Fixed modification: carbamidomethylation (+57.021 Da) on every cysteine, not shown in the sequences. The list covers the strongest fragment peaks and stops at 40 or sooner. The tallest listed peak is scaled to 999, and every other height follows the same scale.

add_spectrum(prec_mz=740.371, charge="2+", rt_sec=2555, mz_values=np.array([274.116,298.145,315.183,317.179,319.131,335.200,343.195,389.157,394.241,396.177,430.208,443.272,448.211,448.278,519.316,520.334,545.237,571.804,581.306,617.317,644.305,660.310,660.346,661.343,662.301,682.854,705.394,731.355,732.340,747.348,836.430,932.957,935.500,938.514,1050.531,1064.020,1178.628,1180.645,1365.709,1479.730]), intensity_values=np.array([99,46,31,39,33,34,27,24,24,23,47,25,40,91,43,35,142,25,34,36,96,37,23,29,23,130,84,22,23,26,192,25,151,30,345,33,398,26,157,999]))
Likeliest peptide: DWKDVMWAISTK
Est. probability: 99%
Other contenders: none
Modified residues: none | Chemical formula: C68H102N16O19S | Theoretical neutral mass: 1478.7228 Da | Intensity explained: 79% | Backbone bonds with an ion: 8 of 11 | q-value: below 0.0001 | Order not shown by the fragments: I9-K12
What each peak is: [(274.116, "a2"), (315.183, "WK internal"), (317.179, "y3-H2O"), (343.195, "KDV internal"), (430.208, "b3"), (448.278, "y4"), (519.316, "y5"), (545.237, "b4"), (581.306, "y10-NH3²⁺"), (644.305, "b5"), (682.854, "y11²⁺"), (705.394, "y6"), (836.430, "y7"), (935.500, "y8"), (1050.531, "y9"), (1178.628, "y10"), (1479.730, "prec")]

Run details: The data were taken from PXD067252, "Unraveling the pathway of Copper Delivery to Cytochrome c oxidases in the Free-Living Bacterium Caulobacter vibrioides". The sample was sourced from Caulobacter vibrioides NA1000. enzyme=trypsin. The instrument used was timsTOF Pro.